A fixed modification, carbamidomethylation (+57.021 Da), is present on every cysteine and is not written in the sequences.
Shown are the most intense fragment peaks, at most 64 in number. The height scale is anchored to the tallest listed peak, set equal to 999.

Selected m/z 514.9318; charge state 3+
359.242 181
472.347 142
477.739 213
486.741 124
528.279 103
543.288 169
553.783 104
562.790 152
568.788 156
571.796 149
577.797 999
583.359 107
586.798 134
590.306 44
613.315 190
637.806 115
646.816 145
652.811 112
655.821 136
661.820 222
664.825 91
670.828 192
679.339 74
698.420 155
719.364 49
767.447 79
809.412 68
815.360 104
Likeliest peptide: AIDASIYSPELIAR with an aluminium ion in place of three protons (+23.958 Da) (unlocalised) (0.40) / none of these (0.60)
Interpreted peaks:
mz,ion
359.242,y3
809.412,y7
486.741,y8 2+
543.288,y9 2+
586.798,y10 2+
477.739,y8-H2O 2+
577.797,y10-H2O 2+
613.315,y11-H2O 2+
670.828,y12-H2O 2+

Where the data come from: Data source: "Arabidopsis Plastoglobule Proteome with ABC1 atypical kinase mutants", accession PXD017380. Sample from Arabidopsis thaliana. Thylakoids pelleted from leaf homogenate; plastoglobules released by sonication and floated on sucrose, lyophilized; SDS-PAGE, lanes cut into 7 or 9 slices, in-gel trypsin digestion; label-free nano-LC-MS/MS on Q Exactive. Experimental condition: strain: Col-0; time: 2.5 weeks growth; medium: soil, 16 hour photoperiod. The digestion used trypsin. MS used: Q Exactive.